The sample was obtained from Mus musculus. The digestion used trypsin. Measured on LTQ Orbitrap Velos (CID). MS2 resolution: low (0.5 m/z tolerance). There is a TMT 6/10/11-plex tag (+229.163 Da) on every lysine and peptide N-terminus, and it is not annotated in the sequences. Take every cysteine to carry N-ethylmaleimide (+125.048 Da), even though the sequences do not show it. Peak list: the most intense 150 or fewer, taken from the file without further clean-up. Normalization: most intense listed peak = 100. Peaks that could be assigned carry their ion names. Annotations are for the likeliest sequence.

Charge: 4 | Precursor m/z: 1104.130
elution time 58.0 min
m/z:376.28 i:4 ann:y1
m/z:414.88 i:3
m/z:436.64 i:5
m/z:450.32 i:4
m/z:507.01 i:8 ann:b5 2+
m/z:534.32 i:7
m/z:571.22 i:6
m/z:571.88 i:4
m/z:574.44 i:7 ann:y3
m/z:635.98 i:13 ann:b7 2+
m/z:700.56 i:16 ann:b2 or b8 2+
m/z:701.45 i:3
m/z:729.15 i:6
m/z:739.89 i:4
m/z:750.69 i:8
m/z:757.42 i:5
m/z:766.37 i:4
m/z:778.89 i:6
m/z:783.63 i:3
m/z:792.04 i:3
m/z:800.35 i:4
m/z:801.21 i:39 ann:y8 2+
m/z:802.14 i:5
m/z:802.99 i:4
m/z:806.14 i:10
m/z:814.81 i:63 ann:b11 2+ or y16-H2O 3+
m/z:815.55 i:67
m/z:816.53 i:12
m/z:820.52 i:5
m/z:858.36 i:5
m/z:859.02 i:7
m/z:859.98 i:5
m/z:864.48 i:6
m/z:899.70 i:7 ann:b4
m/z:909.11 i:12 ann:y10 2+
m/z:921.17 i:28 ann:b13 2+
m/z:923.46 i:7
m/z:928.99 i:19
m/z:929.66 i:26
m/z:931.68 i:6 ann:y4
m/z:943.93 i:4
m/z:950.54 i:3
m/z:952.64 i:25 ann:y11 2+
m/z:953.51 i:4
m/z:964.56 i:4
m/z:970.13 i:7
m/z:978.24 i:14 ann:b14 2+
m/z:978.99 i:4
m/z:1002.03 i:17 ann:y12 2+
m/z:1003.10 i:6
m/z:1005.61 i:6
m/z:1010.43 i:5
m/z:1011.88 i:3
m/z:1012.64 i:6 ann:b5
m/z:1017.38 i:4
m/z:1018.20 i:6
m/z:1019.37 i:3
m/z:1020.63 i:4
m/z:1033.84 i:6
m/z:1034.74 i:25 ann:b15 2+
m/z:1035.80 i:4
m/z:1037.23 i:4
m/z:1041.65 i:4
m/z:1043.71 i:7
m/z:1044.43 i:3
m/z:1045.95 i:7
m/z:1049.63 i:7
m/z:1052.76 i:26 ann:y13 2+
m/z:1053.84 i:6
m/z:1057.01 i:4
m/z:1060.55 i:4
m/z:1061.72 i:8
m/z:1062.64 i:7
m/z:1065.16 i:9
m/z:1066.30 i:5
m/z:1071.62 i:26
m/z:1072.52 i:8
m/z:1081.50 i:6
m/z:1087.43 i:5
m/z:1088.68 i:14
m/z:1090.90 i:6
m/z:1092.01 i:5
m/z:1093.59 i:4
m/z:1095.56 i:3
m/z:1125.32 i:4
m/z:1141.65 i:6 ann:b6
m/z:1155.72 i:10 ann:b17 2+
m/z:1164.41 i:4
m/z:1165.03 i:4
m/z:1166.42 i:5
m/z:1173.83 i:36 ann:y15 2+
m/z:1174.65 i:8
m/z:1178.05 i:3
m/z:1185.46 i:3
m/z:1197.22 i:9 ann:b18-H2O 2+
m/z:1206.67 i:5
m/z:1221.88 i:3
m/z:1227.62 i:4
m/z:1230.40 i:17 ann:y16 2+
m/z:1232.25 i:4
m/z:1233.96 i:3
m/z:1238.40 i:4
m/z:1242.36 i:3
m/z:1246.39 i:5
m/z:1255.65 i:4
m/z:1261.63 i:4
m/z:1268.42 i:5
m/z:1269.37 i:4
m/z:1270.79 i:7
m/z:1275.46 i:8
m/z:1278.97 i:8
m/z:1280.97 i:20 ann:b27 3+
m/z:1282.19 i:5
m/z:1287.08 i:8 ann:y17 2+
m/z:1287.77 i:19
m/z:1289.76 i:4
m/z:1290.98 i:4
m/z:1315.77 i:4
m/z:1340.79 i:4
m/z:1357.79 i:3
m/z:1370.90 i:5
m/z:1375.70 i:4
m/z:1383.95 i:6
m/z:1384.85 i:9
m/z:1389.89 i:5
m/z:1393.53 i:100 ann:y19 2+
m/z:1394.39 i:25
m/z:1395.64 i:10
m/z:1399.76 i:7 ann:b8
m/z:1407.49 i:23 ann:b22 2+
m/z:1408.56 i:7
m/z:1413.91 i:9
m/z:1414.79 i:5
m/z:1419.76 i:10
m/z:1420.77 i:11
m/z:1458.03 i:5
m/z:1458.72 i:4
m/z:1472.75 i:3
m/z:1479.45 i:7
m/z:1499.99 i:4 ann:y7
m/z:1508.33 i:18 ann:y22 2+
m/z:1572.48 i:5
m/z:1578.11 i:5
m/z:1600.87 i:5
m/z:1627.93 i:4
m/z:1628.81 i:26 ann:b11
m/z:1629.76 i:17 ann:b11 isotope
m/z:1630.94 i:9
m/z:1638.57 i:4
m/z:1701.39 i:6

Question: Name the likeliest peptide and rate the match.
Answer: LKQAIEEEGGDPDNIELTVSTDTPNKKPTK
Confidence in the match: 99%

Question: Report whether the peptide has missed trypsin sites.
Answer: The peptide has 2, after K2 and K26.

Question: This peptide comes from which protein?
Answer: SAFB-like transcription modulator (Sltm, Q8CH25), residues 52 to 81.

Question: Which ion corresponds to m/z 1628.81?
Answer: At m/z 1628.81: b11, corresponding to the first 11 residues (LKQAIEEEGGD), charge 1+.